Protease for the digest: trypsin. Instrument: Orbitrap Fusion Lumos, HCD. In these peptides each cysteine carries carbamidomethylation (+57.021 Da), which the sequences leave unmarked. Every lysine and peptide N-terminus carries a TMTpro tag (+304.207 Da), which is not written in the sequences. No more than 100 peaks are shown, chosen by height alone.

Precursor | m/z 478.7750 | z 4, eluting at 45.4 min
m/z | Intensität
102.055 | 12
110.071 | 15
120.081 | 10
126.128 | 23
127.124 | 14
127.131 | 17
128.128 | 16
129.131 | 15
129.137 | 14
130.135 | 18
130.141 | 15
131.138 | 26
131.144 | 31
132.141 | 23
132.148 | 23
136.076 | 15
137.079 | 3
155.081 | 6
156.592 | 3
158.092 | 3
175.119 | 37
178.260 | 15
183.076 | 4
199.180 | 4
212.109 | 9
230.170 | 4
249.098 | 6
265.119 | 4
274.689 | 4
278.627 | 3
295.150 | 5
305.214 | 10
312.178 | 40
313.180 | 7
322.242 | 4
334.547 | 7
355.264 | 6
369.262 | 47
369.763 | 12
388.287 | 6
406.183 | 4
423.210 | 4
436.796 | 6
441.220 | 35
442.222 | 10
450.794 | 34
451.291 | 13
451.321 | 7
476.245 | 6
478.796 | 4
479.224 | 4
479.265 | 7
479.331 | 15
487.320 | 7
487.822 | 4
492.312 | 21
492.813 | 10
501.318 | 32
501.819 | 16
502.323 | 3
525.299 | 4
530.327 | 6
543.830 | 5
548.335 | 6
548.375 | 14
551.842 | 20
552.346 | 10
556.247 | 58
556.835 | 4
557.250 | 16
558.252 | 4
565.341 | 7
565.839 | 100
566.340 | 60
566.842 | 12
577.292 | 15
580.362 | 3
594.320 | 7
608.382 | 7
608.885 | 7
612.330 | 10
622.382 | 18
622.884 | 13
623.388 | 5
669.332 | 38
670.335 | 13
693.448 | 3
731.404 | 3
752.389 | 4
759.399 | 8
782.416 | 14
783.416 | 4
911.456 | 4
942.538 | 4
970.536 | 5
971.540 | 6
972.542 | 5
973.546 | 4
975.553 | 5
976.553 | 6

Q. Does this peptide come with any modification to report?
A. Negative.

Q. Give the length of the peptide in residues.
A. Residue count: 10.

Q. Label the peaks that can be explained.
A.
- b4(2+), 565.84
- b4(2+) isotope, 566.34
- y4, 556.25
- b1(2+), 369.26
- y2, 312.18
- y5, 669.33
- y1, 175.12
- y3, 441.22
- b2(2+), 450.79
- b3(2+), 501.32
- reporter ion, 131.14
- reporter ion, 131.14
- reporter ion, 132.15
- reporter ion, 132.14
- reporter ion, 126.13
- b3-H2O(2+), 492.31
- b5(2+), 622.38
- reporter ion, 130.14
- reporter ion, 127.13
- y4 isotope, 557.25
- reporter ion, 128.13
- b3(2+) isotope, 501.82
- reporter ion, 129.13
- immonium H, 110.07
- immonium Y, 136.08
- reporter ion, 130.14
- reporter ion, 129.14
- y6, 782.42
- reporter ion, 127.12
- y5 isotope, 670.34
- b2(2+) isotope, 451.29
- b5(2+) isotope, 622.88
- b1(2+) isotope, 369.76
- immonium E, 102.06
- b4(2+) 2nd isotope, 566.84
- y3 isotope, 442.22
- whole tag, 305.21
- b3-H2O(2+) isotope, 492.81
- y3-H2O(2+), 212.11
- y2 isotope, 313.18
- b5(2+) 2nd isotope, 623.39
- y2-NH3, 295.15
- y6 isotope, 783.42
- int. YT, 265.12
- y3-H2O, 423.21
- y7, 911.46
- y4 2nd isotope, 558.25
- b4-H2O(2+), 556.84
- y1-NH3, 158.09
- y4(2+), 278.63
- immonium Y isotope, 137.08
- y2(2+), 156.59
- b3(2+) 2nd isotope, 502.32

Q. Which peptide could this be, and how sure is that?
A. KYTELLDEHR
Estimated probability: 0.99
Likely also present: GYSFVTTAER, charge 3, m/z 478.92; its peaks: y4 476.25, b2 525.30, y5 577.29, b3 612.33, b4 759.40